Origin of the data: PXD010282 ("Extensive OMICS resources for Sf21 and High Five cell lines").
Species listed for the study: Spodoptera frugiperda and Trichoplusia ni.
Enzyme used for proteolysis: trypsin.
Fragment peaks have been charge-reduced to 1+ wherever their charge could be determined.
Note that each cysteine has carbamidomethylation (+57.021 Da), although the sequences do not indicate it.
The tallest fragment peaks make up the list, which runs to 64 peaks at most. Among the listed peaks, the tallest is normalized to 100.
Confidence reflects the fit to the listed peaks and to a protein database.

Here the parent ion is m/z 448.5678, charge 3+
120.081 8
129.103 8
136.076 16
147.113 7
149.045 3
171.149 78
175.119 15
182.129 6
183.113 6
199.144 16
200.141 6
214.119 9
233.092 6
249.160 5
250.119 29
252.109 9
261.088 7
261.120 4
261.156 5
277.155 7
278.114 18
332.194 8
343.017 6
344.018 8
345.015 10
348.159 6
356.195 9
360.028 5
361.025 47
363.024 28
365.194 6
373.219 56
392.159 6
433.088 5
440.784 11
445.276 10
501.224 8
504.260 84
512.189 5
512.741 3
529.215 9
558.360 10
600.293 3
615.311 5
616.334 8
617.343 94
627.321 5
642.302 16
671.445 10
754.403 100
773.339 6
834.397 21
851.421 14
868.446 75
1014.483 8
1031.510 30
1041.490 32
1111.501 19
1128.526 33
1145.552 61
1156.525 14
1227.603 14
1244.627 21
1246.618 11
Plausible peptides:
  VVNYNHLMPTR (99%)
Modifications: none
Calculated mass: 1342.6816 Da
Cleavages seen: 9 of 10
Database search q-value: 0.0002
Neutral mass: 1342.682 Da
Residues the ladder does not order: P9-T10
Matched peaks: 175.119 is y(1)+, 373.219 is y(3)+, 504.260 is y(4)+, 617.343 is y(5)+, 754.403 is y(6)+, 868.446 is y(7)+, 1031.510 is y(8)+, 1145.552 is y(9)+, 1244.627 is y(10)+, 199.144 is b(2)+, 356.195 is y(3)-NH3+, 851.421 is y(7)-NH3+, 1014.483 is y(8)-NH3+, 1128.526 is y(9)-NH3+, 1227.603 is y(10)-NH3+, 171.149 is a(2)+, 214.119 is internal VN, 250.119 is internal NY-CO, 252.109 is internal NH, 278.114 is internal NY, 365.194 is internal NHL, 392.159 is internal NYN, 529.215 is internal NYNH, 136.076 is imm. Y